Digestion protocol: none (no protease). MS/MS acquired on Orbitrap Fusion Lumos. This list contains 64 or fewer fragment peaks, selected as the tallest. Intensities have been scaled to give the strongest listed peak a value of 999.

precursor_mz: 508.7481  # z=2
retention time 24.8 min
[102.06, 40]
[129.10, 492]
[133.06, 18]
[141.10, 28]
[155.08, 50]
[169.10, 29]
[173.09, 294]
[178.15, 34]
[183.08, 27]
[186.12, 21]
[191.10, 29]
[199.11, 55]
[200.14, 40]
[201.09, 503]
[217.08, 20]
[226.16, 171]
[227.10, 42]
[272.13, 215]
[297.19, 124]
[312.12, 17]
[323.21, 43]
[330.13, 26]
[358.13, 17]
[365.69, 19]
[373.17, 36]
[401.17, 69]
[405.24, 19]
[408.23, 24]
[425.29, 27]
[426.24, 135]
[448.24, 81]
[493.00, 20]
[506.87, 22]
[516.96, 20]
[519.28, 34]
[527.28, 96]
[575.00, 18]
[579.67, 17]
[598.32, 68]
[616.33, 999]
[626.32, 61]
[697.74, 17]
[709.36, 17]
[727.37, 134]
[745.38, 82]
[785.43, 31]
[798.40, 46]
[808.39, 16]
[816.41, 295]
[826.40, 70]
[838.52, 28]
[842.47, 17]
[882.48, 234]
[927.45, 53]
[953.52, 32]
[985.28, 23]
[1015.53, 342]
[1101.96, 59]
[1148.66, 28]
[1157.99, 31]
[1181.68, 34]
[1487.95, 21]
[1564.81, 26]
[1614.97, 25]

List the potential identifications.
1) AEAEPAKETA	near certain

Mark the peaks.
immonium E: 102.06
internal PA-CO: 141.10
internal PA: 169.10
a2: 173.09
b2-H2O: 183.08
y2: 191.10
internal EP-CO: 199.11
internal AK: 200.14
b2: 201.09
internal EP: 227.10
b3: 272.13
internal PAK: 297.19
internal EAE-H2O: 312.12
internal EAE: 330.13
a4: 373.17
b4: 401.17
internal EPAK: 426.24
y4: 448.24
y5: 519.28
internal PAKET: 527.28
y6-H2O: 598.32
y6: 616.33
y7-H2O: 727.37
y7: 745.38
y8-H2O: 798.40
b8-H2O: 808.39
y8: 816.41
b8: 826.40
b9: 927.45

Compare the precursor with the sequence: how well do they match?
Error -0.5 ppm vs. calculated m/z 508.7484.

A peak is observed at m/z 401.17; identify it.
m/z: 401.17 | Ion: b4 | Description: the first 4 residues (AEAE), charge 1+

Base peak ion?
m/z: 616.33 | Ion: y6 | Description: the last 6 residues (PAKETA), charge 1+